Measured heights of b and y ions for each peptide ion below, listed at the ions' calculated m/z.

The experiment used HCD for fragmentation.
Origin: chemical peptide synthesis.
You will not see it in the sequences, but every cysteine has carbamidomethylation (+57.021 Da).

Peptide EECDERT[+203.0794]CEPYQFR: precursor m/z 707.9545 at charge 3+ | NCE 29
(175.119 18)(y1) (259.092 9)(b2) (322.187 8)(y2) (355.685 9)(y5^2) (613.309 5)(y4) (710.362 100)(y5) (794.857 6)(y10^2) (839.405 6)(y6)
(852.370 18)(y11^2) (932.385 51)(y12^2) (999.435 6)(y7)

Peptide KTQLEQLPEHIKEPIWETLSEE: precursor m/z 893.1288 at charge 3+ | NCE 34
(148.060 88)(y1) (230.150 15)(b2) (277.103 32)(y2) (358.208 17)(b3) (364.135 46)(y3) (471.293 14)(b4) (578.267 8)(y5) (600.335 31)(b5)
(602.820 51)(b10^2) (659.362 22)(b11^2) (723.409 20)(b12^2) (728.394 51)(b6) (787.930 31)(b13^2) (836.457 20)(b14^2) (841.478 78)(b7) (892.999 100)(b15^2)
(986.039 15)(b16^2) (1050.560 14)(b17^2) (1067.573 22)(b9) (1101.084 14)(b18^2) (1204.632 19)(b10) (1317.716 24)(b11)

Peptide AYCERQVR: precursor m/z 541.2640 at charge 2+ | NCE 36
(175.119 100)(y1) (235.108 25)(b2) (274.187 17)(y2) (279.677 50)(y4^2) (344.198 8)(y5^2) (395.138 17)(b3) (402.246 25)(y3) (424.214 17)(y6^2)
(505.745 17)(y7^2) (680.282 17)(b5) (808.341 33)(b6) (907.409 25)(b7)

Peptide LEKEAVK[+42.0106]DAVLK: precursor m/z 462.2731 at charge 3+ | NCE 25
(147.113 35)(y1) (243.134 28)(b2) (260.197 33)(y2) (335.692 9)(b6^2) (358.221 28)(y6^2) (359.265 9)(y3) (407.755 13)(y7^2) (420.745 13)(b7^2)
(430.302 21)(y4) (478.258 11)(b8^2) (500.271 3)(b4) (513.777 5)(b9^2) (545.329 77)(y5) (571.309 24)(b5) (571.843 79)(y10^2) (636.364 100)(y11^2)
(670.377 26)(b6) (715.435 52)(y6) (814.503 3)(y7) (885.540 5)(y8) (955.509 3)(b8) (1014.583 10)(y9) (1125.615 5)(b10)

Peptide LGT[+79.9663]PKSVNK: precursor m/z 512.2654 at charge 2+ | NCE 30
(147.113 52)(y1) (171.113 15)(b2) (261.156 27)(y2) (336.706 18)(y6^2) (352.127 52)(b3) (427.213 13)(y7^2) (447.256 15)(y4) (455.723 24)(y8^2)
(672.404 100)(y6) (763.375 14)(b7) (877.418 33)(b8) (910.439 7)(y8)